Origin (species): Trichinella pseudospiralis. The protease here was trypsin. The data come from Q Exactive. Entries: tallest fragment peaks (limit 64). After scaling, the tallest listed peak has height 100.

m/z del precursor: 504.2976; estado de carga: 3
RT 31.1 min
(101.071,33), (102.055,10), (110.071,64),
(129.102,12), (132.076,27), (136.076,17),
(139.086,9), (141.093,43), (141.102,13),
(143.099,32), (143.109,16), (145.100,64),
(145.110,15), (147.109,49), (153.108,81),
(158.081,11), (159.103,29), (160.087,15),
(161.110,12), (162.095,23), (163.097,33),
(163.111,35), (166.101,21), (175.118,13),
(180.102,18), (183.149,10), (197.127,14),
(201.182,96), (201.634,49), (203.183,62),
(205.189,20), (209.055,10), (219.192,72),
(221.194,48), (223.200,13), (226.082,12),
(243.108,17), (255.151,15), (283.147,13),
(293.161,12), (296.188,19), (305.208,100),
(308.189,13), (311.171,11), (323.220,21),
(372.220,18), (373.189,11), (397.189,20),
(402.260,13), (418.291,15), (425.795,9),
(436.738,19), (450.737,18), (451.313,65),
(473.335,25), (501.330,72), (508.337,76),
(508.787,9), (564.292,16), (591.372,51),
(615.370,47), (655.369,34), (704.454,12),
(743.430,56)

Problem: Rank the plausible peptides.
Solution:
#1 (+304.21)-PVNQLM(+15.99)GK(+304.21), 99%

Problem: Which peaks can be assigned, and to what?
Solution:
- 451.313: y1 +K(+304.21)
- 508.337: y2 +G
- 655.369: y3 +M(+15.99)
- 402.260: b1 +(+304.21)-P
- 501.330: b2 +V
- 615.370: b3 +N
- 743.430: b4 +Q
- 591.372: y3-64
- 704.454: y4-64
- 473.335: a2
- 101.071: immonium Q
- 305.208: whole tag

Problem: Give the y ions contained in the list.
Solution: y1, y2 and y3.

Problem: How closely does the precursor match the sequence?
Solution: -5.9 ppm, based on a calculated m/z of 504.3006.

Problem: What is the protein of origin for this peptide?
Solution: Deoxyribonuclease-2-alpha (T4E_8358, A0A0V0YLK4), residues 367 to 374 (not unique: other genes encoding it, 2).

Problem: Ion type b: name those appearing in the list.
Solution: b1, b2, b3 and b4.